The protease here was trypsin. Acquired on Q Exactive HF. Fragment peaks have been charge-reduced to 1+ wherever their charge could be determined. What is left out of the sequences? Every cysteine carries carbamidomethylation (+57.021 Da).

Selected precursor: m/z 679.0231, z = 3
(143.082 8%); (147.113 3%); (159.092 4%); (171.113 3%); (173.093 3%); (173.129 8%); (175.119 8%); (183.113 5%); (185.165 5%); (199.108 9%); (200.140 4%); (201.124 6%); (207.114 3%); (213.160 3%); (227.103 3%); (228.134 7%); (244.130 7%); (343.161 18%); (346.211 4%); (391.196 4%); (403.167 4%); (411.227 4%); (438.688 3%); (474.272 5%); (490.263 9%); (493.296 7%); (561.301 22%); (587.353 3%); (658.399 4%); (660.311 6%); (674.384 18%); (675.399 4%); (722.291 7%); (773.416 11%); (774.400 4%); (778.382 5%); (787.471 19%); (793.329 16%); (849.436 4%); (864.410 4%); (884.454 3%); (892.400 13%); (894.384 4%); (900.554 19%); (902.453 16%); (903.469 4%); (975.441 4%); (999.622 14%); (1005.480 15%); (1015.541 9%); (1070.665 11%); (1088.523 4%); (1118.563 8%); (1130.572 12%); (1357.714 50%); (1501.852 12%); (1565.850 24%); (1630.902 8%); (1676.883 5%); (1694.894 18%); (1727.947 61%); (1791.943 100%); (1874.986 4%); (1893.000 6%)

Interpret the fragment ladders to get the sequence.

The precursor at m/z 679.0231, charge 3+, has a neutral mass of 2034.047 Da.

y series from the C-terminal end, starting value H2O + H+ (19.018):
y1 175.119: +156.101 = R
y3 391.196: +216.077 = tentatively D + T, or E + S, order unknown
y4 490.263: +99.067 = V
y5 561.301: +71.038 = A
y6 674.384: +113.083 = L/I
y7 787.471: +113.087 = L/I
y8 900.554: +113.083 = L/I
y9 999.622: +99.068 = V
y10 1070.665: +71.043 = A
y? 1565.850: +495.185 = residues not identified by this step
y? 1694.894: +129.044 = E
y? 1791.943: +97.049 = P
y? 1893.000: +101.057 = T
From the last y ion to the whole peptide (MH+): 142.05 = maybe A + A

From the N-terminus, the b series, with one proton (1.007) as its origin:
b2 143.082: +142.075 = maybe A + A
b3 244.130: +101.048 = T

What the steps support is [142.075 Da]TPE[495.185 Da]AVLLLAV[216.077 Da]R; they leave the rest open. L is written for L/I.

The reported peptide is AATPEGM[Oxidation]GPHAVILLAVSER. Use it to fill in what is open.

- AA: calculated 142.074, observed 142.075
- GM[Oxidation]GPH: calculated 495.190, observed 495.185
- SE: calculated 216.075, observed 216.077
Whole peptide: calculated 2034.057 Da, measured 2034.047.

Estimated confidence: 0.98
Assignments:
b2 143.082
internal AV 171.113
internal AT 173.093
y1 175.119
internal VI-CO 185.165
internal TP 199.108
internal VI 213.160
internal PE 227.103
b3 244.130
y3 391.196
y4 490.263
y5 561.301
y6 674.384
b16^2 773.416
y7 787.471
y8 900.554
y9 999.622
y10 1070.665
y15-CH4SO 1501.852
y15 1565.850
y16-CH4SO 1630.902
y16-H2O 1676.883
y16 1694.894
y17-CH4SO 1727.947
y17 1791.943
y18-H2O 1874.986
y18 1893.000